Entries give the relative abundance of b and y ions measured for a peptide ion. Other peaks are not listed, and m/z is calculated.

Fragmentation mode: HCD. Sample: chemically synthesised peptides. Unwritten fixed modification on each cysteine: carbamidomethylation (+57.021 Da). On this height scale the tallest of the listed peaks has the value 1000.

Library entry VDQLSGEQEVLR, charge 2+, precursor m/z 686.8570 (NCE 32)
1273.638  40 (y11)
1158.611  50 (y10)
1030.553  340 (y9)
917.469  1000 (y8)
830.437  410 (y7)
773.415  70 (y6)
644.373  140 (y5)
516.314  60 (y4)
459.238  10 (y8(2+))
456.245  40 (b4)
387.271  60 (y3)
343.161  420 (b3)
288.203  70 (y2)
215.103  130 (b2)
175.119  100 (y1)

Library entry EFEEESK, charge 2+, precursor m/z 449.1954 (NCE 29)
768.341  120 (y6)
621.273  990 (y5)
492.230  680 (y4)
406.161  10 (b3)
384.674  70 (y6(2+))
363.187  360 (y3)
311.140  20 (y5(2+))
277.118  270 (b2)
234.145  1000 (y2)
147.113  160 (y1)

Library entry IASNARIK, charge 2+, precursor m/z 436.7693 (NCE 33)
759.447  790 (y7)
726.426  10 (b7)
688.410  1000 (y6)
613.342  60 (b6)
601.378  160 (y5)
487.335  100 (y4)
416.298  30 (y3)
380.227  170 (y7(2+))
344.709  110 (y6(2+))
301.193  20 (y5(2+))
272.160  20 (b3)
260.197  20 (y2)
185.128  220 (b2)
147.113  80 (y1)